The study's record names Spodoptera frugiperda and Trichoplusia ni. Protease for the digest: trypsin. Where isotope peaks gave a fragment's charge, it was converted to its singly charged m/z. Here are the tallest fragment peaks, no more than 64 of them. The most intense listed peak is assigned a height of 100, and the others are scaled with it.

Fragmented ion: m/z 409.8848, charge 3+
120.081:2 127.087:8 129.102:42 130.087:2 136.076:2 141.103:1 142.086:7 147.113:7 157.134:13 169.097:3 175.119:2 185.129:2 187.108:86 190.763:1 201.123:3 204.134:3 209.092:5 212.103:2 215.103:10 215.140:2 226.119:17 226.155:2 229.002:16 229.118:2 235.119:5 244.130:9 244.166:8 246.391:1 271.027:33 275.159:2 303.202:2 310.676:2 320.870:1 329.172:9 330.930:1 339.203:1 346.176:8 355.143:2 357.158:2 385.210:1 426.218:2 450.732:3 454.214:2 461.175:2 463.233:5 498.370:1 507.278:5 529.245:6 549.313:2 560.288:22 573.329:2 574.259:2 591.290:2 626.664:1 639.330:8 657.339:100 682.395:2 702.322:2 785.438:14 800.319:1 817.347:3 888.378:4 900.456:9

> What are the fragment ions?
y1 = 147.113 | y2 = 204.134 | y3 = 303.202 | y4 = 463.233 | y5 = 560.288 | y6 = 657.339 | y6^2+ = 329.172 | y7 = 785.438 | y8 = 900.456 | y8^2+ = 450.732 | y9^2+ = 507.278 | b2 = 215.103 | y1-H2O = 129.102 | y1-NH3 = 130.087 | b8-H2O^2+ = 454.214 | a2 = 187.108 | int(ID-CO) = 201.123 | int(KP) = 226.155 | int(ID) = 229.118 | int(DK) = 244.130 | int(PPC[+57.0215]) = 355.143 | int(PC[+57.0215]V) = 357.158

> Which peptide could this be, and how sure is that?
#1 DVIDKPPC[+57.0215]VGK [confident]

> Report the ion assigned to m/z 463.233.
m/z 463.233 is y4: the last 4 residues (CVGK), charge 1+.

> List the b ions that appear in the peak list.
b2.

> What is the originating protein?
Uncharacterized protein LOC113500711 (LOC113500711, A0A7E5W9S7, Trichoplusia ni), residues 88 to 98.